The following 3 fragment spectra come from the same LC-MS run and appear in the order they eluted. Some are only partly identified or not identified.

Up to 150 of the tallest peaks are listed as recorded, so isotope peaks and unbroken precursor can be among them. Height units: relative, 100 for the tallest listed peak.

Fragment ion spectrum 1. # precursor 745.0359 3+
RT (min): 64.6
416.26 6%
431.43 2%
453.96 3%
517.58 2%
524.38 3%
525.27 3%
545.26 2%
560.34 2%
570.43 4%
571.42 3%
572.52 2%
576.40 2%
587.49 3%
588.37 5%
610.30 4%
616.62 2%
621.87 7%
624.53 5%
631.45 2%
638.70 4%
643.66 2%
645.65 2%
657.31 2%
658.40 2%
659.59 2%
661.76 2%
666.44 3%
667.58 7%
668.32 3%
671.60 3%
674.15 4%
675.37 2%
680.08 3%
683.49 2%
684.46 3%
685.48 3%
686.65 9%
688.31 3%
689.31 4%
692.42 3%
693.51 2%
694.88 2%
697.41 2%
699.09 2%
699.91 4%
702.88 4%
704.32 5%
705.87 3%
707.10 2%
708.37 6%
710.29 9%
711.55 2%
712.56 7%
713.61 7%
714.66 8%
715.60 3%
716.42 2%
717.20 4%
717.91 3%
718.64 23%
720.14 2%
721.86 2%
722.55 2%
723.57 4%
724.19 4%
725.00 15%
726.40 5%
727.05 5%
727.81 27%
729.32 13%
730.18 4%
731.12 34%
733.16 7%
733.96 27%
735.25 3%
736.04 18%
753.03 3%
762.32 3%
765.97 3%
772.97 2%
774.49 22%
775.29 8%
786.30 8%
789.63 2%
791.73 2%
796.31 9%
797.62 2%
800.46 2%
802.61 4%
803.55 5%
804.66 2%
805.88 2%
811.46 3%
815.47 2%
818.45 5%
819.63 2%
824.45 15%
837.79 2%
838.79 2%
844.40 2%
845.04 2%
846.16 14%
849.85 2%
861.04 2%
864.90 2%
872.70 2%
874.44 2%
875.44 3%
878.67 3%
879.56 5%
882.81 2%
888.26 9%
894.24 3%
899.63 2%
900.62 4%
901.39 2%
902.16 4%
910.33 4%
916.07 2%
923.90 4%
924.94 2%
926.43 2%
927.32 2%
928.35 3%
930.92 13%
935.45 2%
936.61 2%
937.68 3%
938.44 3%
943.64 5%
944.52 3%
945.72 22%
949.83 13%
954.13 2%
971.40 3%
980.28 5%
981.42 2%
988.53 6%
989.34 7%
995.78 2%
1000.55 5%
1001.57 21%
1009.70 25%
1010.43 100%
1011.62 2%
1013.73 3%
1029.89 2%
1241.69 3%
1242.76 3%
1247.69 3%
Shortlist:
- TLEDQVSELK(cam)SKEEEQQR: 40%
- TLEDQVSELKSK(cam)EEEQQR: 30%
- something unlisted: 30%
Marked peaks under the best match:
- y4, 560.34
- y5, 689.31
- y11++, 731.12
- y12++, 774.49
- y6, 818.45
- y6 isotope, 819.63
- y14++, 888.26
- y15++, 945.72
- y16++, 1010.43

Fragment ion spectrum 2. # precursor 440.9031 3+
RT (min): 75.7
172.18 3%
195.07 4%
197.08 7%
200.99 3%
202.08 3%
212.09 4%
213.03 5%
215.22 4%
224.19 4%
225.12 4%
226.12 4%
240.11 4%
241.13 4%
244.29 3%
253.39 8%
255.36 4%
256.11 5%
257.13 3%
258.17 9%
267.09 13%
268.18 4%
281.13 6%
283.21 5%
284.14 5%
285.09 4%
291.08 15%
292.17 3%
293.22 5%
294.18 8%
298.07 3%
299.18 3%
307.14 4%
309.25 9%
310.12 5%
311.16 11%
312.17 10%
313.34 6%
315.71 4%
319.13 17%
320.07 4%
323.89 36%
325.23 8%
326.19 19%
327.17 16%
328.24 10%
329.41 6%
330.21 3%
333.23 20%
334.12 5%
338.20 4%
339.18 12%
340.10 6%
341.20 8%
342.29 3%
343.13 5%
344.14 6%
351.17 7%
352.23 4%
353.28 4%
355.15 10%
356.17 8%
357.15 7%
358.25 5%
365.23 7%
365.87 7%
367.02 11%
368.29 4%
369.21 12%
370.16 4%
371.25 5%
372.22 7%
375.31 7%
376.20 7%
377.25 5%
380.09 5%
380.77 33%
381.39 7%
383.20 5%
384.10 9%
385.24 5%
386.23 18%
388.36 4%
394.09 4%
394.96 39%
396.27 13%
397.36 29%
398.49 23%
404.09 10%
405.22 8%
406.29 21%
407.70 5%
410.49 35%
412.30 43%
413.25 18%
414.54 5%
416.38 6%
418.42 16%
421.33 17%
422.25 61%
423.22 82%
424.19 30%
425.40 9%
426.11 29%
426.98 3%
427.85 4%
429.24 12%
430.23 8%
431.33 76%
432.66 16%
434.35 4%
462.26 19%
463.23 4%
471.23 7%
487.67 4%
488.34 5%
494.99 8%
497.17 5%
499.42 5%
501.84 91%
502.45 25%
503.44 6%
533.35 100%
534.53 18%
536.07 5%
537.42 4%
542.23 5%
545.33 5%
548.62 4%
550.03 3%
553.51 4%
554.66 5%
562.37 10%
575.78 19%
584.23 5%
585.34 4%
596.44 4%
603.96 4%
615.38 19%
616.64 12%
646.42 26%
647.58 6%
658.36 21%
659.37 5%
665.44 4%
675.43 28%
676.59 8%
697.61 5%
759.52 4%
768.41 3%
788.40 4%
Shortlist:
- (cam)-NFDKILAEWK: 60%
- something unlisted: 40%
Marked peaks:
- b1, 172.18
- b2, 319.13
- y5++, 323.89
- y2, 333.23
- b6++, 394.96
- y3, 462.26
- y3 isotope, 463.23
- b8++, 494.99
- y8++, 501.84
- y4, 533.35
- y4 isotope, 534.53
- b4, 562.37
- y5, 646.42
- y5 isotope, 647.58
- b5, 675.43
- b5 isotope, 676.59
- y6, 759.52

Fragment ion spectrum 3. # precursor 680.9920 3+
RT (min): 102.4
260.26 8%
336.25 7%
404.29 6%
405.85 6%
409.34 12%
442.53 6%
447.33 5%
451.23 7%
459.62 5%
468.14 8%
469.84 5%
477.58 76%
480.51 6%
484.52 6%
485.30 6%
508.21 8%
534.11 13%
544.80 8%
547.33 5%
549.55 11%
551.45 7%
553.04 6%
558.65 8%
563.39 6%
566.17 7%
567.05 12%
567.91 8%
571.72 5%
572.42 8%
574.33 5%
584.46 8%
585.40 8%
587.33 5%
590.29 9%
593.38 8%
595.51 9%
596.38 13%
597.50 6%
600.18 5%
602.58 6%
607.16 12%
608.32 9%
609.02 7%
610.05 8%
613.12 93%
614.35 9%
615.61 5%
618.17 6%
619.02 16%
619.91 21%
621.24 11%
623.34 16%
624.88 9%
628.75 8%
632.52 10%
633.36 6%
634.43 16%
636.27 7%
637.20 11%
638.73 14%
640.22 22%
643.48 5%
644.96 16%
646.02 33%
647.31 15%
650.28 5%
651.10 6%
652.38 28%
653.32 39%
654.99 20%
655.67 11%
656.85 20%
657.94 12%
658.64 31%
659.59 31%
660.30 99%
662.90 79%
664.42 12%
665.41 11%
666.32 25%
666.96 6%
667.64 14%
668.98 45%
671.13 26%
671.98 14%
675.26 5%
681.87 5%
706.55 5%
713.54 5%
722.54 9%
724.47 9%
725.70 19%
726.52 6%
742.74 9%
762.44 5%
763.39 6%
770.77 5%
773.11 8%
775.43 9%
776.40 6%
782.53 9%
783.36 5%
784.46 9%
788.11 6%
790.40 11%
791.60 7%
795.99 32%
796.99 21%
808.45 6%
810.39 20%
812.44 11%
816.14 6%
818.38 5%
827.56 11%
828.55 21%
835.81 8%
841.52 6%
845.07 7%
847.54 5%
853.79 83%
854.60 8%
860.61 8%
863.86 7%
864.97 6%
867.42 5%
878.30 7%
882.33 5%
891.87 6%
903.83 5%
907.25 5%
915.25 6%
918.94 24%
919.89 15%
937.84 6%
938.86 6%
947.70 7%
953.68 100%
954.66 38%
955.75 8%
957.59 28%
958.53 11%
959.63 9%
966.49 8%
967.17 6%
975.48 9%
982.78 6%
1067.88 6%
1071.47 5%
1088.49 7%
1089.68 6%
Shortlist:
- (cam)-M(ox)MDFETFLPMLQHISK: 60%
- (cam)-MM(ox)DFETFLPMLQHISK: 25%
- something unlisted: 15%
Marked peaks under the best match:
- b2, 336.25
- b3, 451.23
- y8++, 477.58
- y9++, 534.11
- b8++, 544.80
- b9++, 593.38
- y15+++, 613.12
- y12++, 722.54
- y13++, 795.99
- y14++, 853.79
- y15++, 918.94
- y8, 953.68
- y8 isotope, 954.66
- b7, 975.48
- b8, 1088.49

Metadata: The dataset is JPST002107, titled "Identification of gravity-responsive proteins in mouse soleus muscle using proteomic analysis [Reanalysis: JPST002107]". The sample is from Mus musculus. Digestion: trypsin. MS2 spectra: CID, acquired on LTQ Orbitrap Elite. Fragment m/z values are accurate only to about 0.5.